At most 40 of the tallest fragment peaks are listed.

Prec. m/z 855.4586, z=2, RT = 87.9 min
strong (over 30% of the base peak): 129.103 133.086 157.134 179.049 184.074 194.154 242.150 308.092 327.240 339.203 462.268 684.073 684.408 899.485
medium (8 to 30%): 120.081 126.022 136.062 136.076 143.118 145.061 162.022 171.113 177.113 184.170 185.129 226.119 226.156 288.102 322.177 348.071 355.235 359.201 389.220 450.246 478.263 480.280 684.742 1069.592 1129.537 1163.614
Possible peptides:
  YPKTGVTGPYVLGTGLS (60%)
  something else (40%)
Measured neutral mass: 1708.903 Da
Explained peaks: 389.220: b3 | 1163.614: b11 | 136.076: Imm-Y

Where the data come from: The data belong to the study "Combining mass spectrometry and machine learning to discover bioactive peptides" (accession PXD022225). Organism of origin: Mus musculus. No protease digestion was performed before the peptides were measured. Fragmentation | HCD.